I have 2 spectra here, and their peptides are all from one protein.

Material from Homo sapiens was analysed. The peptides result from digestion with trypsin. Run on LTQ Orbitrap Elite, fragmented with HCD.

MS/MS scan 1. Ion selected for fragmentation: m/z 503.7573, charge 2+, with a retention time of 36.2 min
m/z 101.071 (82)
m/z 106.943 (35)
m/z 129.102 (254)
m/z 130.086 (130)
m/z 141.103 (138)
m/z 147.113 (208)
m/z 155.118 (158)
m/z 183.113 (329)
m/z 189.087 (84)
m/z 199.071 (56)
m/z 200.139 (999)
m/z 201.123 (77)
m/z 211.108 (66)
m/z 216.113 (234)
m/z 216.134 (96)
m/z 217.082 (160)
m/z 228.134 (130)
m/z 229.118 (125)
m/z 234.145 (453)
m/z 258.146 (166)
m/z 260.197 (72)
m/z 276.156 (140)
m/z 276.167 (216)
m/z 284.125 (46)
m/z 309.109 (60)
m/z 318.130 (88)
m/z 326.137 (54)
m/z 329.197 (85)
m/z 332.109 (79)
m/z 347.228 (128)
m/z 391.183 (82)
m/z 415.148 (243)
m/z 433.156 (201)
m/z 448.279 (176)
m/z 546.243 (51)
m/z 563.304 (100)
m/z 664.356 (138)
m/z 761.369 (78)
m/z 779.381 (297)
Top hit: NLDTDTISK (prob. 99%)
Fragment ions: 129.102 (y1-H2O), 130.086 (y1-NH3), 147.113 (y1), 183.113 (internal IS-H2O), 189.087 (internal DT-CO), 199.071 (internal DT-H2O), 200.139 (a2), 201.123 (internal IS), 211.108 (b2-NH3), 216.134 (y2-H2O), 217.082 (internal DT), 228.134 (b2), 229.118 (internal LD), 234.145 (y2), 318.130 (internal TDT), 326.137 (b3-NH3), 332.109 (internal DTD), 347.228 (y3), 433.156 (internal DTDT), 448.279 (y4), 563.304 (y5), 664.356 (y6), 761.369 (y7-H2O), 779.381 (y7)

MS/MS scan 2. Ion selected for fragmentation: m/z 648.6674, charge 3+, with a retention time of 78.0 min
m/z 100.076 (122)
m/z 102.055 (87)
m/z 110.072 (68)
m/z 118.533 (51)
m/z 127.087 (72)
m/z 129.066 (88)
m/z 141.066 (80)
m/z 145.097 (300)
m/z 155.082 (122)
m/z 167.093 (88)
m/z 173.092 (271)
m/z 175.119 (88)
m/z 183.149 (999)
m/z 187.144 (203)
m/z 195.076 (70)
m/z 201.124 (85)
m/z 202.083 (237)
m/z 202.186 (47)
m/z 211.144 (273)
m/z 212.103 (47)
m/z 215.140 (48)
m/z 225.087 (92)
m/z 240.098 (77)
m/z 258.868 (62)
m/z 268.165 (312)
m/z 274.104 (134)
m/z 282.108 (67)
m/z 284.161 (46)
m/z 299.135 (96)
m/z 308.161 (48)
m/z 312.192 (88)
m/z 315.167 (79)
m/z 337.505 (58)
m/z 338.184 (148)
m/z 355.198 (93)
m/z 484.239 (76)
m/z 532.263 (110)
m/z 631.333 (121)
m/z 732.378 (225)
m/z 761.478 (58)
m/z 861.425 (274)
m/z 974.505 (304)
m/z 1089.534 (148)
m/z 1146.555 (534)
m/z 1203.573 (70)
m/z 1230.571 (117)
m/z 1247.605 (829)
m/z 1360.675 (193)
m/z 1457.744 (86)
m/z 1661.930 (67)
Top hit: ATISNPITGDLETVH(+57.02)YR (prob. 90%)
Fragment ions: 102.055 (imm E), 110.072 (imm H), 145.097 (a2), 155.082 (b2-H2O), 173.092 (b2), 175.119 (y1), 183.149 (internal PI-CO), 187.144 (internal TI-CO), 201.124 (internal IS), 202.083 (internal SN), 211.144 (internal PI), 212.103 (internal NP), 215.140 (internal TI), 268.165 (b3-H2O), 274.104 (internal TGD), 299.135 (internal SNP), 312.192 (internal PIT), 315.167 (internal ISN), 338.184 (y2), 355.198 (b4-H2O), 484.239 (internal PITGD), 532.263 (y3), 631.333 (y4), 732.378 (y5), 861.425 (y6), 974.505 (y7), 1089.534 (y8), 1146.555 (y9), 1230.571 (y10-NH3), 1247.605 (y10), 1360.675 (y11), 1457.744 (y12)

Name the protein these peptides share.
Prolyl 4-hydroxylase subunit alpha-1 (P4HA1, P13674).

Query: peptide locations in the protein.
NLDTDTISK (142-150), ATISNPITGDLETVHYR (363-379).

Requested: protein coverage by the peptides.
26 of 534 residues; coverage 5%.